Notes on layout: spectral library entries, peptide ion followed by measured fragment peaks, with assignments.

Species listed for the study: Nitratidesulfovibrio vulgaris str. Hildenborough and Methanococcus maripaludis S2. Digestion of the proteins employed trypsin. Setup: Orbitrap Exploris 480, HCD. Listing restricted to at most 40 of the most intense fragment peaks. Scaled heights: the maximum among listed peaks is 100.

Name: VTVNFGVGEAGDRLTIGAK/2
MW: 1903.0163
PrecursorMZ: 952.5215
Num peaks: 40
105.839 14
105.895 19
129.103 14 y1-H2O
147.113 18 y1
173.129 15 a2
183.114 10 b2-H2O
201.124 29 b2
214.120 10 VN internal
262.119 10 NF internal
275.172 40 y3
282.183 25 b3-H2O
315.168 13 TVN internal
388.258 15 y4
414.237 25 b4
418.210 12 VNFG internal
501.247 10
561.306 15 b5
600.319 13 b6-H2O
601.307 12 b6-NH3
618.327 11 b6
672.371 15 y14(2+)
745.908 19 y15(2+)
746.405 20 y15(2+) M+1
758.495 24 y7
802.927 44 y16(2+)
852.463 34 y17(2+)
852.964 39 y17(2+) M+1
902.989 17 y18(2+)
903.486 25 y18(2+) M+1
930.543 25 y9
943.480 24
944.012 40 precursor-NH3(2+)
1001.579 29 y10
1130.622 12 y11
1187.643 100 y12
1286.710 22 y13
1343.735 79 y14
1490.808 25 y15
1604.846 16 y16
1629.876 10 b16
How sure: 0.99

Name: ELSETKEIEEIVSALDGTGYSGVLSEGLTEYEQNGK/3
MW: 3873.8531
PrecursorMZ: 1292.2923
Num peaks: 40
129.102 16 y1-H2O
204.135 25 y2
282.182 40
318.178 42 y3
378.168 21
387.188 21 SALD internal
429.213 18 y4-NH3
446.237 41 y4
560.271 32
575.280 61 y5
578.283 45
594.787 26 b10(2+)
651.330 30 b11(2+)
701.363 16
735.373 33 b13-H2O(2+)
738.343 86 y6
770.889 18 b14-H2O(2+)
817.396 25 b7
867.386 45 y7
930.482 34 b8
968.435 90 y8
1020.515 21
1059.523 37 b9
1067.234 21
1081.519 21 y9
1121.538 18
1138.541 95 y10
1188.568 53 b10
1267.586 40 y11
1283.647 18 b11-H2O
1301.649 53 b11
1354.619 100 y12
1400.722 56 b12
1402.698 18
1467.703 73 y13
1600.344 92
1623.793 21 y15
1624.791 25 y15 M+1
1710.849 19
1711.825 24
How sure: 0.99

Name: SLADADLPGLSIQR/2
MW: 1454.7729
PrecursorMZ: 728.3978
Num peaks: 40
129.103 2
173.129 22 a2
175.120 3 y1
187.072 2 AD internal
201.124 18 b2
258.111 2 ADA internal
272.162 5 b3
300.156 2 LAD internal
302.099 4 DAD internal
303.180 2 y2
369.178 5 b4-H2O
373.137 9 ADAD internal
385.731 3 y7(2+)
387.189 7 b4
416.263 2 y3
430.231 2 a5
440.215 3 b5-H2O
441.204 2
458.227 5 b5
484.206 2
486.217 4
503.295 7 y4
527.247 1
555.242 6 b6-H2O
573.253 9 b6
613.348 3
614.822 2
641.319 2
658.343 1 a7
668.322 2 b7-H2O
673.402 5 y6
686.337 3 b7
710.375 3
753.426 3 y7-NH3
770.455 100 y7
883.541 18 y8
998.568 19 y9
1069.604 10 y10
1184.632 14 y11
1255.669 12 y12
How sure: 0.99

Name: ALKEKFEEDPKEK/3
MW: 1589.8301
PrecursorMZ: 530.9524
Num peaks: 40
110.072 9
129.102 100 y1-H2O
130.086 15 y1-NH3
147.113 33 y1
157.134 47 a2
175.120 25
185.129 13 b2
200.140 25
226.156 11 PK internal
228.135 11
234.145 17
240.135 11
251.155 18 y4(2+)
258.145 9 y2-H2O
416.299 42
463.907 8
469.578 9 y11(3+)
473.783 13
501.305 59 y4
507.273 13 y12(3+)
508.728 15
514.307 14
521.798 20
522.258 33
524.955 17 precursor-H2O(3+)
525.282 9 precursor-NH3(3+)
545.773 16 b9(2+)
630.808 14 y10-H2O(2+)
633.312 8
639.812 15 y10(2+)
695.354 9 y11-NH3(2+)
703.863 51 y11(2+)
760.401 9 y12(2+)
761.445 13
778.329 10
832.488 13
833.501 14
906.417 22
907.432 9
1021.489 9 y8
How sure: 0.99

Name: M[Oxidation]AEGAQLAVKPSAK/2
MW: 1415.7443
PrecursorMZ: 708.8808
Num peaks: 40
129.102 51 y1-H2O
147.113 18 y1
191.085 29 a2
204.136 13
219.080 59 b2
254.151 14
275.172 23
348.124 50 b3
402.236 100 y4
405.144 13 b4
407.232 14
418.228 23
435.223 19
438.234 21
457.278 30
476.185 18 b5
530.330 53 y5
599.841 35 y12(2+)
604.245 19 b6
629.394 25 y6
640.355 14
668.372 20
676.883 97 precursor-CH4SO(2+)
679.378 27
690.364 26
691.379 25
699.883 30 precursor-H2O(2+)
700.454 56
716.432 16
717.331 19 b7
788.370 15 b8
813.522 48 y8
887.440 15 b9
924.559 13 y9-NH3
941.578 44 y9
942.595 15
957.576 15
1012.629 15 y10
1069.642 69 y11
1198.690 37 y12
How sure: 0.99